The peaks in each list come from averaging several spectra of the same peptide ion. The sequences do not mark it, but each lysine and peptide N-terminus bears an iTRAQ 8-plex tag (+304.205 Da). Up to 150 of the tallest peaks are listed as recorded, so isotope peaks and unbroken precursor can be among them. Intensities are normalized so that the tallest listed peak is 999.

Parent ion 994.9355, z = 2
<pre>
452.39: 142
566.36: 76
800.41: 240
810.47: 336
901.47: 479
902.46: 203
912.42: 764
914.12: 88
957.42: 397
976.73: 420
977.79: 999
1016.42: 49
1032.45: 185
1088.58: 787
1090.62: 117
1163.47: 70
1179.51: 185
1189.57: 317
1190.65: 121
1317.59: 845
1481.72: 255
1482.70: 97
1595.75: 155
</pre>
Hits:
* FNDEFMTQYDNNF (prob. 99%)
Mods: only the fixed ones; Theoretical neutral mass: 1987.8565 Da; Matched intensity: 61%; Bond coverage: 8 of 12; Source protein: Glutamate--glyoxylate aminotransferase 1 (GGAT1, Q9LR30); Location: 464-476; Organism: Arabidopsis thaliana
Ions assigned:
b8 1317.59
b6 1088.58
y7 901.47
b5 957.42
b4 810.47
b7 1189.57
y6 800.41
y7 13C 902.46
y8 1032.45
y9 1179.51
b10 1595.75
b1 452.39
b7 13C 1190.65
b2 566.36

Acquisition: The sample was taken from Arabidopsis thaliana. MS2 fragmentation method: CID. Fragment m/z values are accurate only to about 0.5.